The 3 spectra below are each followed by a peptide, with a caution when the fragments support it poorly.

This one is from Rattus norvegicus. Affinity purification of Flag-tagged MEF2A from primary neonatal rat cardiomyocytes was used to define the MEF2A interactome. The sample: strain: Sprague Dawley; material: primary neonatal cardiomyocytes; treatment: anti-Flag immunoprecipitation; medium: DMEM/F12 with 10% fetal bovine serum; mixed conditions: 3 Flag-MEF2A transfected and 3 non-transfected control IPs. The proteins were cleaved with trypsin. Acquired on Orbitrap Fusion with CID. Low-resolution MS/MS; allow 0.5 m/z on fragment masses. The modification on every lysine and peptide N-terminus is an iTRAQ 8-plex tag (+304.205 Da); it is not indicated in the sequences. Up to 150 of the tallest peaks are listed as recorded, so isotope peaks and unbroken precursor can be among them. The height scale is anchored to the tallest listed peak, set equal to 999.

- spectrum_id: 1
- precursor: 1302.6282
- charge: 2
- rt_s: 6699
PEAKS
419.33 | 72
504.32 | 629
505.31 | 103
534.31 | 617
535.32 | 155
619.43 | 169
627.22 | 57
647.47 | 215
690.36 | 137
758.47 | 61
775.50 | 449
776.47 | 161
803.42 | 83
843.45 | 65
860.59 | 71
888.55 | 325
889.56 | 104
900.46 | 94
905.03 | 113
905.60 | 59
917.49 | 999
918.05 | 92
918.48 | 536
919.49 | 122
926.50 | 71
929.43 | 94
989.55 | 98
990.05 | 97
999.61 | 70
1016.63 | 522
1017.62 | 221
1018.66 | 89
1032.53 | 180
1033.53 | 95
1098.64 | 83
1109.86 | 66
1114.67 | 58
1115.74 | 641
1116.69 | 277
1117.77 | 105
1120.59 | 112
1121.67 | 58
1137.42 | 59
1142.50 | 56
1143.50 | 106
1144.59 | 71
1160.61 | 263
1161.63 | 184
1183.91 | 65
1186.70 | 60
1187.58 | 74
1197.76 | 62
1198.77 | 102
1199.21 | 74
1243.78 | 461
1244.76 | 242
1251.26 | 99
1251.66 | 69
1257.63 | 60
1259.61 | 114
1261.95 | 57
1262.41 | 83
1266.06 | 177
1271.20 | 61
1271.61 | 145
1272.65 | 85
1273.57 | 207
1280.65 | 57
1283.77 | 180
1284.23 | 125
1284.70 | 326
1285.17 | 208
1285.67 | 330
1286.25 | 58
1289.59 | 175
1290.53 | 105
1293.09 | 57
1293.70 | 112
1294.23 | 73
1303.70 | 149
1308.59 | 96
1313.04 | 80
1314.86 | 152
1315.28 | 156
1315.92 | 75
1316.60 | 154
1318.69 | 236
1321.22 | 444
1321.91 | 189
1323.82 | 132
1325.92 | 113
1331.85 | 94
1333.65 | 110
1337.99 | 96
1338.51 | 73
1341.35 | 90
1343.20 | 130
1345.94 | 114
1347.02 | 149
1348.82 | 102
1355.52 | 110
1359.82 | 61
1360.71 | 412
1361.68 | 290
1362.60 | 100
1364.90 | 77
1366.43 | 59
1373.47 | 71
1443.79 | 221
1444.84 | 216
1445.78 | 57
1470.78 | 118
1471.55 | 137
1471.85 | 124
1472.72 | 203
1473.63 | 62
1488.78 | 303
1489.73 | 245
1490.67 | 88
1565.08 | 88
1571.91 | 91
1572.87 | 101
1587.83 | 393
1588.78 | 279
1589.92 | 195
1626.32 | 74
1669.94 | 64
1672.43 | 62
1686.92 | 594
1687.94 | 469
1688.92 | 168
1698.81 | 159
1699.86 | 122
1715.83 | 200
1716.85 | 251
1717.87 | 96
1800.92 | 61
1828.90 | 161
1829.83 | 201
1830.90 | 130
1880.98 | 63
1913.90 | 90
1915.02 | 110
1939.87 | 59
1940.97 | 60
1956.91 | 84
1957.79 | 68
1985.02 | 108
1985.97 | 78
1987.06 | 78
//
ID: NDLQLQVQAEQDNLADAEER as its M+1 isotope
P(correct): 0.85
Formula: C100[13C]7H175N32[15N]O42
Bond coverage: 16 of 19
Fragment ions:
419.33 → b1
504.32 → y4
505.31 → y4 isotope
534.31 → b2
535.32 → b2 isotope
619.43 → a3 or y5
647.47 → b3
690.36 → y6
758.47 → b4-17
775.50 → b4
776.47 → b4 isotope
803.42 → y7
860.59 → a5
888.55 → b5
889.56 → b5 isotope
900.46 → y8-17
917.49 → y8
999.61 → b6-17
1016.63 → b6
1017.62 → b6 isotope
1032.53 → y9
1033.53 → y9 isotope
1098.64 → b7-17
1115.74 → b7
1116.69 → b7 isotope
1142.50 → y10-18
1160.61 → y10
1161.63 → y10 isotope
1243.78 → b8
1244.76 → b8 isotope
1271.61 → y11-18
1289.59 → y11
1290.53 → y11 isotope
1314.86 → b9
1360.71 → y12
1361.68 → y12 isotope
1443.79 → b10
1444.84 → b10 isotope
1488.78 → y13
1489.73 → y13 isotope
1571.91 → b11
1572.87 → b11 isotope
1587.83 → y14
1588.78 → y14 isotope
1669.94 → b12-17
1686.92 → b12
1687.94 → b12 isotope
1698.81 → y15-17
1699.86 → y15-17 isotope
1715.83 → y15
1716.85 → y15 isotope
1800.92 → b13
1828.90 → y16
1829.83 → y16 isotope
1939.87 → y17-17
1940.97 → y17-17 isotope
1956.91 → y17
1957.79 → y17 isotope
1985.02 → b15
1985.97 → b15 isotope

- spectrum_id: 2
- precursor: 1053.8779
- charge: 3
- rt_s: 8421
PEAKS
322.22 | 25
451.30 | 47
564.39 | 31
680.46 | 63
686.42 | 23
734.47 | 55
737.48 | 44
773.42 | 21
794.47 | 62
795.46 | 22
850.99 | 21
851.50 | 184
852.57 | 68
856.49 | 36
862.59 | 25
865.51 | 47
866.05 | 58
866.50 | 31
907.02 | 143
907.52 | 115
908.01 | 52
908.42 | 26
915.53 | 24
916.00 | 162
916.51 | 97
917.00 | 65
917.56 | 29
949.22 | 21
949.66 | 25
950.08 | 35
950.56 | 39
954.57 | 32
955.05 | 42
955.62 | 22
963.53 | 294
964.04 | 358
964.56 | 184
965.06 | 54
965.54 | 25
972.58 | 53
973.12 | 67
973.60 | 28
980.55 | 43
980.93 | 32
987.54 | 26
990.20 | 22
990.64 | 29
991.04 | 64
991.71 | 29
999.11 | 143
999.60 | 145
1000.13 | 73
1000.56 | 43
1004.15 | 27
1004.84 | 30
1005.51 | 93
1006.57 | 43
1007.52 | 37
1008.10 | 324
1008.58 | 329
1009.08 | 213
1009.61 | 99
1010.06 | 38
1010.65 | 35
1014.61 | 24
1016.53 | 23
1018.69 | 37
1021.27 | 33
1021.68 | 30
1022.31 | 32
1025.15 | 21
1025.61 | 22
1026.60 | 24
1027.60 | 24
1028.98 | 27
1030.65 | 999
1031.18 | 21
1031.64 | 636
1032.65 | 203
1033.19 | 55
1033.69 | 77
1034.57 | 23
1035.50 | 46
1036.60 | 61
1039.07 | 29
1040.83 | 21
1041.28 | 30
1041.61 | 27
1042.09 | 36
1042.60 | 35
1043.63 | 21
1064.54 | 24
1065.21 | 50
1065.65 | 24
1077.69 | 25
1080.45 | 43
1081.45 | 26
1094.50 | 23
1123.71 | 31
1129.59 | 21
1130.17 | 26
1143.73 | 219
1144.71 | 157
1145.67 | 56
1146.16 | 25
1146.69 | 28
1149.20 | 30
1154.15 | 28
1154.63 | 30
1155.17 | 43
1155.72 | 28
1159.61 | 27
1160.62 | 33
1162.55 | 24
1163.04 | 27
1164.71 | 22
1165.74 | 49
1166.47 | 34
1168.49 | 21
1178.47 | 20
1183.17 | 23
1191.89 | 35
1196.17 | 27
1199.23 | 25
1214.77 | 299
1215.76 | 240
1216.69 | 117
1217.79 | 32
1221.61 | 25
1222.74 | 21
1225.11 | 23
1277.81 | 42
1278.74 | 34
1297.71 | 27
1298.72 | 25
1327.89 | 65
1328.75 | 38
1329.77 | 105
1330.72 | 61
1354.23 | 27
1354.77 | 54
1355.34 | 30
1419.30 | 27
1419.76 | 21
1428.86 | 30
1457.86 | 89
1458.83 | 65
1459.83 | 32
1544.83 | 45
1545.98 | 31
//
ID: GGGGFGGGPGPGGLQ[+0.9840]SGQTIALPAQGLIEFR as its M+1 isotope
P(correct): 0.40
Lower-ranked matches: GGGGFGGGPGPGGLQSGQ[+0.9840]TIALPAQGLIEFR as its M+1 isotope (0.35); GGGGFGGGPGPGGLQSGQ[+0.9840]TIALPAQ[+0.9840]GLIEFR (0.05)
Fragment ions (top candidate):
322.22 → y2
451.30 → y3
564.39 → y4
680.46 → b5
734.47 → y6
737.48 → b6
794.47 → b7
795.46 → b7 isotope
851.50 → b8
852.57 → b8 isotope
862.59 → y7
907.52 → b19-18^2
916.51 → b19^2 or y8-17
964.04 → b20-18^2
987.54 → b10-18
999.60 → b21-18^2
1005.51 → b10
1006.57 → b10 isotope
1008.58 → b21^2
1030.65 → y9
1143.73 → y10
1144.71 → y10 isotope
1159.61 → b12
1214.77 → y11
1215.76 → y11 isotope
1327.89 → y12
1328.75 → y12 isotope
1329.77 → b14
1330.72 → b14 isotope
1428.86 → y13

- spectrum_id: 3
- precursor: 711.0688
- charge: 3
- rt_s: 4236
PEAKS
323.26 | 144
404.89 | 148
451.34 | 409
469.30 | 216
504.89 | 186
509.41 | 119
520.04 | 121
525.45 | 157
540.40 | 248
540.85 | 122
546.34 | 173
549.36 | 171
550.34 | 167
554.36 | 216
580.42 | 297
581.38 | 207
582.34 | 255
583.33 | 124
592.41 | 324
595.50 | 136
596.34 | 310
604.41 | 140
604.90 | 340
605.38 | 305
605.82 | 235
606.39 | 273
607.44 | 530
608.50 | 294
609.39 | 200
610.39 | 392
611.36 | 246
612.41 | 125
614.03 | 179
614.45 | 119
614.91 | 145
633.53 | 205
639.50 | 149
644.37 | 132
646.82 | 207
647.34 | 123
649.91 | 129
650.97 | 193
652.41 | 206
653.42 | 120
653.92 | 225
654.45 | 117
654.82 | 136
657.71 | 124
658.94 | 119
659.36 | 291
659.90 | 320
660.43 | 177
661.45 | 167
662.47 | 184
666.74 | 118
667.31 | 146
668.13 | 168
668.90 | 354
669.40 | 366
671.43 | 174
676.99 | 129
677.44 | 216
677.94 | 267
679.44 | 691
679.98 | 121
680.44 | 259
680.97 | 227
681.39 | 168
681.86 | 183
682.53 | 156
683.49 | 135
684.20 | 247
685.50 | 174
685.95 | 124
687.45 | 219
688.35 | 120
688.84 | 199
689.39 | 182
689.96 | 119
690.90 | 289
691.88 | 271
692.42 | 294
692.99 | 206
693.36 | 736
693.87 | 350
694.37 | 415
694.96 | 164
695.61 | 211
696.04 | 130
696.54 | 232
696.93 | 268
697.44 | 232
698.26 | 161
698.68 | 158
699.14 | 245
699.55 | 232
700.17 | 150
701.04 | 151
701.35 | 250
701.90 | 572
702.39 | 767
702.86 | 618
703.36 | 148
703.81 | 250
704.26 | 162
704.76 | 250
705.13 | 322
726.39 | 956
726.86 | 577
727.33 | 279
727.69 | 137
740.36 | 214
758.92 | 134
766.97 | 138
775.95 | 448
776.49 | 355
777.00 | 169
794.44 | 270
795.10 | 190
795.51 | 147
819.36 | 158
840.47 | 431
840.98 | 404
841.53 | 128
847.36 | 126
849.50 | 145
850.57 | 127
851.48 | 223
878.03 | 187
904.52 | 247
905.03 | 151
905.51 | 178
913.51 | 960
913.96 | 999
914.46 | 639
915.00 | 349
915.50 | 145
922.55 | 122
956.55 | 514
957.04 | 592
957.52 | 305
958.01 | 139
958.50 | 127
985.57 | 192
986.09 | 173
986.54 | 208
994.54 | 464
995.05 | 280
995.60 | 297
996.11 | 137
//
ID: AKEAAEQDVEK as its M+1 isotope
P(correct): 0.85
Formula: C71[13C]21H156N23[15N]3O30
Bond coverage: 5 of 10
Fragment ions:
451.34 → y1
580.42 → y2
604.90 → b6^2
668.90 → b7^2
679.44 → y3
705.13 → parent-18^3
726.39 → b8^2
775.95 → b9^2
794.44 → y4
840.47 → b10^2
922.55 → y5